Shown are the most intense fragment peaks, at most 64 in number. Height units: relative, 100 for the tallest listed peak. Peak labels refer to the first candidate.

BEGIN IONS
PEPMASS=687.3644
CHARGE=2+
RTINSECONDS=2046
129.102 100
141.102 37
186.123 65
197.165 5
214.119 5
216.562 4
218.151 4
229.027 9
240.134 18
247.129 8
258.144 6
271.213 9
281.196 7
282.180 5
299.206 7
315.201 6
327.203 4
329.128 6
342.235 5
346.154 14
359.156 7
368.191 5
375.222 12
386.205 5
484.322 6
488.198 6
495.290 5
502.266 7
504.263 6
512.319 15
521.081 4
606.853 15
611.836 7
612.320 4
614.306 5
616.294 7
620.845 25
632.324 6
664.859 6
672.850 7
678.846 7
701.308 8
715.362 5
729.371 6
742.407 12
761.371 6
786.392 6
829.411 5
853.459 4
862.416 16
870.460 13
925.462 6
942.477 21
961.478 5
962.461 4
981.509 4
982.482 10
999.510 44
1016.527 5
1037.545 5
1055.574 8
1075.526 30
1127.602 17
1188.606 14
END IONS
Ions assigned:
- b1+, 186.123
- int NV, 214.119
- int EK-H2O, 240.134
- y2+, 247.129
- int EK, 258.144
- a2+, 271.213
- b2-H2O+, 281.196
- b2-NH3+, 282.180
- b2+, 299.206
- int LNV, 327.203
- int TEQ, 359.156
- int QEK-H2O, 368.191
- y3+, 375.222
- int QEK, 386.205
- a4+, 484.322
- int TEQE, 488.198
- b4-NH3+, 495.290
- y4+, 504.263
- b4+, 512.319
- b10-H2O++, 611.836
- y5-H2O+, 614.306
- b10++, 620.845
- y5+, 632.324
- precursor-NH3++, 678.846
- b6+, 742.407
- y6+, 761.371
- y7+, 862.416
- b7+, 870.460
- y8+, 961.478
- b8-H2O+, 981.509
- b8-NH3+, 982.482
- b8+, 999.510
- y9+, 1075.526
- b9+, 1127.602
- y10+, 1188.606
Top hit: [+57.0215]-KLNVTEQEKID, fair; else K[+57.0215]LNVTEQEKID, speculative
Protein's organism: Homo sapiens; Precursor neutral mass: 1372.714 Da

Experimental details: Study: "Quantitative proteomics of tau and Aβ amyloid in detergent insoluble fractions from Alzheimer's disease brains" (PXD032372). The sample was sourced from Homo sapiens. Experimental condition: material: frontal cortex; clinical group: Alzheimer's disease. Peptides were produced with Lys-N as the protease. The spectra come from Orbitrap Eclipse, and fragmentation was by HCD.